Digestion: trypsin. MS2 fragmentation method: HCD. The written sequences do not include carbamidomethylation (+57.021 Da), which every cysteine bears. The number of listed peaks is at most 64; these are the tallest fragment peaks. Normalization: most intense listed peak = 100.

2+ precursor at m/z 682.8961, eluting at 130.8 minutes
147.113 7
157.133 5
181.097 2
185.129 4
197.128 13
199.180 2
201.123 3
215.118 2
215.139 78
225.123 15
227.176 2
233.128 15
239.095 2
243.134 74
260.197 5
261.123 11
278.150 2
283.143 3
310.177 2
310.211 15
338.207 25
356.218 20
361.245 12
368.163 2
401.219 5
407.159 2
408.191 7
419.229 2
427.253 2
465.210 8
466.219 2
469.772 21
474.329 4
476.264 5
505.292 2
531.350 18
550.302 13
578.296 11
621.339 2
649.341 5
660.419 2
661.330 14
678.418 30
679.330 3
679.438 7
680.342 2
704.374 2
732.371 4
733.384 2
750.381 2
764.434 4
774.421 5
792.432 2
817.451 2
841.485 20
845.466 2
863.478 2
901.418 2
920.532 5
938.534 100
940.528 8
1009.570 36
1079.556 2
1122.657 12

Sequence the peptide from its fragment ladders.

The precursor has m/z 682.8961 and charge 2+, which gives a neutral mass of 1363.778 Da.

The y series is read from the C-terminus and starts from water plus a proton (19.018):
y1 147.113: +128.095 = K
y2 260.197: +113.084 = L/I
y3 361.245: +101.048 = T
y4 474.329: +113.084 = L/I
y5 531.350: +57.021 = G
y6 678.418: +147.068 = F
y7 841.485: +163.067 = Y
y8 938.534: +97.049 = P
y9 1009.570: +71.036 = A
y10 1122.657: +113.087 = L/I
From the last y ion up to MH+: 242.13 = a gap (could be E + L/I, or K + N, in either order)

b ions: N-terminus first, starting mass one proton (1.007):
b2 243.134: +242.127 = a gap (could be E + L/I, or K + N, in either order)
b3 356.218: +113.084 = L/I
b4 427.253: +71.035 = A

What the steps support is {242.127}LAPYFGLTLK; they leave the rest open. I and L are not distinguished.

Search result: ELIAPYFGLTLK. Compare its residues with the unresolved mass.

- EL: calculated 242.127, observed 242.127
Calculated mass 1363.775 Da; observed 1363.778 Da.

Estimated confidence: secure, 99%
Marked peaks:
- y1, 147.113
- y2, 260.197
- y3, 361.245
- y4, 474.329
- y5, 531.350
- y6, 678.418
- y7, 841.485
- y8, 938.534
- y8^2, 469.772
- y9, 1009.570
- y9^2, 505.292
- y10, 1122.657
- b2, 243.134
- b3, 356.218
- b4, 427.253
- y8-H2O, 920.532
- b2-H2O, 225.123
- b3-H2O, 338.207
- a2, 215.139
- int. IA-CO, 157.133
- int. IA, 185.129
- int. LI-CO, 199.180
- int. LI, 227.176
- int. PY-CO, 233.128
- int. PY, 261.123
- int. YFG, 368.163
- int. PYF, 408.191
- int. FGLT, 419.229
- int. PYFG, 465.210
- int. PYFGL, 578.296